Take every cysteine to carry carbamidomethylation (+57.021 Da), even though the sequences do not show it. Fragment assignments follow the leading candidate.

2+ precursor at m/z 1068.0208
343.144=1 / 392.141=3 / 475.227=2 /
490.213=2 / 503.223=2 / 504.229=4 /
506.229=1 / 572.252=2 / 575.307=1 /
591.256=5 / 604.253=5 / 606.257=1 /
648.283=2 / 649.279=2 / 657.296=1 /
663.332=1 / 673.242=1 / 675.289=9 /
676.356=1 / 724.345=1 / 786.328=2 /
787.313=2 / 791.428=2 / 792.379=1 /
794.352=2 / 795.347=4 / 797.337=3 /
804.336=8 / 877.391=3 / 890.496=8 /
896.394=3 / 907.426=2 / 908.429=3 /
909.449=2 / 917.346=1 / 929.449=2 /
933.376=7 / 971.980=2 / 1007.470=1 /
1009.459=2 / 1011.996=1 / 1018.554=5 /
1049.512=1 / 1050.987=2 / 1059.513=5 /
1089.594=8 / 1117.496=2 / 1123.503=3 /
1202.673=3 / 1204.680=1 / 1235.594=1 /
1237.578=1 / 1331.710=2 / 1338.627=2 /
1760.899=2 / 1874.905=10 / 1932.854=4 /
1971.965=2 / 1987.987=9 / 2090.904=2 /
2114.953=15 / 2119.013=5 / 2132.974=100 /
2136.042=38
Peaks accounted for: 1874.91 b17 | 675.29 y6 | 1987.99 b18 | 804.34 y7 | 890.50 b8 | 1089.59 b10 | 933.38 y8 | 1018.55 b9 | 1059.51 prec-NH3++ | 604.25 y5 | 1202.67 b11 | 490.21 y4 | 791.43 b7 | 786.33 y7-H2O | 787.31 y7-NH3 | 1331.71 b12 | 1117.50 y10 | 929.45 b17-NH3++ | 663.33 b6
Candidate peptides:
1. LASYLDKVQALEEANNDLE, probability 99%
Calculated monoisotopic mass: 2134.0430 Da | Backbone bonds with an ion: 12 of 18 | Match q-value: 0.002 | Taxon: Homo sapiens | Neutral mass: 2134.027 Da | Cleavage: one end was not made by the enzyme | Order not shown by the fragments: L1-D6, N16-D17

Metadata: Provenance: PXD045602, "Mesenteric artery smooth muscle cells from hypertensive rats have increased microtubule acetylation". The sample derives from Rattus norvegicus. Conditions of this sample: material: mesenteric artery; extract: anti-acetylated tubulin immunoprecipitation, trypsin and Glu-C digest. Enzyme used for proteolysis: trypsin. Tandem mass spectra were obtained on timsTOF Pro. These are deconvoluted peaks, so an ion of higher charge, the precursor included, can appear at its 1+ m/z.